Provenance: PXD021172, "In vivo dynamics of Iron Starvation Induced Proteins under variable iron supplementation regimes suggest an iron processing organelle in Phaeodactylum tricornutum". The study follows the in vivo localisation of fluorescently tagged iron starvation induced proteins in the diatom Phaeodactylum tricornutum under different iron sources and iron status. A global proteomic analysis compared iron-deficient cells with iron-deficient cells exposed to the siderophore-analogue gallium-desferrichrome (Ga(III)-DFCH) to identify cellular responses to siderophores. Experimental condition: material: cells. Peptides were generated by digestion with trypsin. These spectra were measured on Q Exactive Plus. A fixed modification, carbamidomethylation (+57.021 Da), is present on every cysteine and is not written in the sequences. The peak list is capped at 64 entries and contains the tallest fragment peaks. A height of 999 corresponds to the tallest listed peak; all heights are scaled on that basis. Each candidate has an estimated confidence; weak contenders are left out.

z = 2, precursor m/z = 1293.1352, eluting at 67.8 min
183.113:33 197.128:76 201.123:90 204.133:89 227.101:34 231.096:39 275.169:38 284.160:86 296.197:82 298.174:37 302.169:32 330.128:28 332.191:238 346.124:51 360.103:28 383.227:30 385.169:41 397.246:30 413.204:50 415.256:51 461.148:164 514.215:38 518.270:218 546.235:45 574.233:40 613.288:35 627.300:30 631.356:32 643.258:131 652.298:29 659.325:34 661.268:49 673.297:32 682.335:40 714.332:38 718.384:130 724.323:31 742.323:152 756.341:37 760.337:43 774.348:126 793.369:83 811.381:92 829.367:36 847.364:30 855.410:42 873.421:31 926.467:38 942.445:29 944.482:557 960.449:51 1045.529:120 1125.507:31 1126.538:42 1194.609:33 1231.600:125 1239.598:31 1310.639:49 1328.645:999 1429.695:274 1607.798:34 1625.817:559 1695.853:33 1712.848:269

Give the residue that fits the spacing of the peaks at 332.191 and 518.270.
The residue matching the gap of 186.079 is tryptophan (W), residue mass 186.079.

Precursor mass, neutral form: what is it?
That works out to 2584.256 Da: (m/z − 1.00728) × 2.

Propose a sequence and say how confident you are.
LSLTEDDVSPVTPGETPESLWGAGK, probability 99%

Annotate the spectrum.
183.113 (b(2)-H2O), 197.128 (int. PV), 201.123 (b(2)), 204.133 (y(2)), 227.101 (int. PE), 231.096 (int. TE), 275.169 (y(3)), 284.160 (int. VSP), 296.197 (b(3)-H2O), 298.174 (int. PVT), 302.169 (int. SLT), 330.128 (int. DDV), 332.191 (y(4)), 346.124 (int. TED), 360.103 (int. EDD), 383.227 (int. VSPV), 385.169 (int. TPGE), 397.246 (b(4)-H2O), 415.256 (b(4)), 461.148 (int. TEDD), 518.270 (y(5)), 631.356 (y(6)), 659.325 (b(6)), 718.384 (y(7)), 756.341 (b(7)-H2O), 774.348 (b(7)), 855.410 (b(8)-H2O), 873.421 (b(8)), 926.467 (y(9)-H2O), 942.445 (b(9)-H2O), 944.482 (y(9)), 960.449 (b(9)), 1045.529 (y(10)), 1231.600 (y(12)), 1239.598 (b(12)-H2O), 1310.639 (y(13)-H2O), 1328.645 (y(13)), 1429.695 (y(14)), 1607.798 (y(16)-H2O), 1625.817 (y(16)), 1712.848 (y(17))